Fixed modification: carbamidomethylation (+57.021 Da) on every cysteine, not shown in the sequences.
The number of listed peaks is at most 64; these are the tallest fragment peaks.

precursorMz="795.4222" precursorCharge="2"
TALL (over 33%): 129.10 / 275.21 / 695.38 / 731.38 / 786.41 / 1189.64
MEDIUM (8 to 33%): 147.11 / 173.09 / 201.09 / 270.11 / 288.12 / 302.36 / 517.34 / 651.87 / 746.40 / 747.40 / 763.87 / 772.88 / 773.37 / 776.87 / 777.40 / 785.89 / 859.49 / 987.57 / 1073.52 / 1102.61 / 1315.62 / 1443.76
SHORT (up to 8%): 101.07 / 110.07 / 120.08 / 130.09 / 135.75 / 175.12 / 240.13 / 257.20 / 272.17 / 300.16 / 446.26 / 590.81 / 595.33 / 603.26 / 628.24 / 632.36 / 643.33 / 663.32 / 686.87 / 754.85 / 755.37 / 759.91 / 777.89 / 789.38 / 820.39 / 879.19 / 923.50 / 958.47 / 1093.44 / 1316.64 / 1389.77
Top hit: AESLSDKLNDLEKK
Confidence in the match: very strong
Also possible: none
Modifications: none
Elemental formula: C67H116N18O26
Calculated mass: 1588.8308 Da
Mass error: -0.6 ppm
Bonds covered: 12 of 13
Protein: Citron Rho-interacting kinase (CIT, O14578)
Protein positions: 1114-1127
Order not shown by the fragments: L11-E12
Ions assigned: y1-H2O 129.10, y1-NH3 130.09, y1 147.11, a2 173.09, b2 201.09, y2-H2O 257.20, b3-H2O 270.11, y2 275.21, b3 288.12, y4 517.34, y10(2+) 595.33, b6 603.26, y5 632.36, y11(2+) 651.87, y12-NH3(2+) 686.87, y12(2+) 695.38, y6 746.40, y13(2+) 759.91, prec-H2O(2+) 786.41, y7 859.49, b10 1073.52, y9 1102.61, y10 1189.64, b12 1315.62, y12 1389.77

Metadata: Organism: Homo sapiens. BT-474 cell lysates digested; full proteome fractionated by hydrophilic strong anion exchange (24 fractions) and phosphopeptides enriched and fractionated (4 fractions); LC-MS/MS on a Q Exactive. Sample conditions: material: cultured breast cancer cells. Digest: trypsin. The fragments were produced by HCD.